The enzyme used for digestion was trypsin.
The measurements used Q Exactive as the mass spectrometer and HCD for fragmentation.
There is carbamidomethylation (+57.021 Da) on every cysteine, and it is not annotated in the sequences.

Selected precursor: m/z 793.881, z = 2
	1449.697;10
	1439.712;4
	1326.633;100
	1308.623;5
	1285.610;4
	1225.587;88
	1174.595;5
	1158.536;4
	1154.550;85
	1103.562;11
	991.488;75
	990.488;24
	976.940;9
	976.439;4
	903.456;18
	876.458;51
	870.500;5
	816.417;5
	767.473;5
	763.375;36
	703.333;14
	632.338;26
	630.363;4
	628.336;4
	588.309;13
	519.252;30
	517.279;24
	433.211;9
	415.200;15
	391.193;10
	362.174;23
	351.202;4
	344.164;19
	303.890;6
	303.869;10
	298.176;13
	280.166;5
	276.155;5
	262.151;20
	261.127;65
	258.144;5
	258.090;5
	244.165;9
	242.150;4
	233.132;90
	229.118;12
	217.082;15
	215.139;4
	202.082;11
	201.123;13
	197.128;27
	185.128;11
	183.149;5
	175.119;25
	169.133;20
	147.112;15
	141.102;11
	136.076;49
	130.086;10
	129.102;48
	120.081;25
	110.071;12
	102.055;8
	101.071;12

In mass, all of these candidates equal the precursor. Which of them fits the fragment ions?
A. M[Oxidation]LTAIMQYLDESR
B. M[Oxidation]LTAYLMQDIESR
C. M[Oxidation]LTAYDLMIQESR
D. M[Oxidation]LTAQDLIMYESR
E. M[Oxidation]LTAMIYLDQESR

Option C. Matching the b and y ions to the spectrum gives 10 for A, 11 for B, 15 for C, 10 for D and 11 for E.

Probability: 0.99
Explained peaks:
101.071 immonium Q
102.055 immonium E
136.076 immonium Y
175.119 y1
197.128 b2-CH4SO
201.123 internal DL-CO
215.139 internal LT
217.082 internal ES
229.118 internal DL
233.132 a2
242.150 internal IQ
261.127 b2
262.151 y2
298.176 b3-CH4SO
344.164 b3-H2O
362.174 b3
391.193 y3
415.200 b4-H2O
433.211 b4
519.252 y4
632.338 y5
763.375 y6
876.458 y7
991.488 y8
1154.550 y9
1225.587 y10
1308.623 y11-H2O
1326.633 y11
1439.712 y12